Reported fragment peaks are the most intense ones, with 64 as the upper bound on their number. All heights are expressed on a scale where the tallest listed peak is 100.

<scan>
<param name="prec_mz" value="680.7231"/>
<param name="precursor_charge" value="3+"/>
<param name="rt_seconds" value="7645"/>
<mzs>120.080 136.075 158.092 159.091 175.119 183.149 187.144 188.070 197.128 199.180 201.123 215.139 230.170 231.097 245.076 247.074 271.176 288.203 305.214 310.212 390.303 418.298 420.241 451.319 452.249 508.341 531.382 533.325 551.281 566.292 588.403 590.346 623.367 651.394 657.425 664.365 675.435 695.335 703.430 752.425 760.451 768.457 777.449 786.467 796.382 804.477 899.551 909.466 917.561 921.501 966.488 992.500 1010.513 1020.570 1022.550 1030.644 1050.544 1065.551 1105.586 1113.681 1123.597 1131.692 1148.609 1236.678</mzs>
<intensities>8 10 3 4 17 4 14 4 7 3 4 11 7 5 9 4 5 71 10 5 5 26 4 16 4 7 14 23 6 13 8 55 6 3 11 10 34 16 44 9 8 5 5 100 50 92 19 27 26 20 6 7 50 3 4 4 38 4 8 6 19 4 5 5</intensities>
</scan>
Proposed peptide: [TMTpro]-LDGITLLTLTEYDLR
Assignment confidence: 99%
Close rivals: none
Mods: a TMTpro tag on the N-terminus
Calculated monoisotopic mass: 2039.1475 Da
Matched intensity: 76%
Backbone bonds with an ion: 13 of 14
Residues the ladder does not order: Y12-D13
Assigned peaks:
136.075 imm(Y)
158.092 y1-NH3
175.119 y1
187.144 int(IT-CO)
197.128 int(IT-H2O)
215.139 int(IT)
231.097 int(TE)
271.176 y2-NH3
288.203 y2
305.214 intact tag
390.303 a1
418.298 b1
533.325 b2
566.292 y4
590.346 b3
675.435 a4
695.335 y5
703.430 b4
786.467 b5-H2O
796.382 y6
804.477 b5
899.551 b6-H2O
909.466 y7
917.561 b6
992.500 y8-H2O
1010.513 y8
1030.644 b7
1105.586 y9-H2O
1113.681 b8-H2O
1123.597 y9
1131.692 b8
1236.678 y10

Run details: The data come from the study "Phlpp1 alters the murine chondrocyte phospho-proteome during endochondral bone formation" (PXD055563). Taxon: Mus musculus. Recorded for this sample: material: chondrocytes; extract: total protein (unenriched); fraction: 11. Proteolysis was carried out with trypsin. Instrument = Orbitrap Fusion Lumos.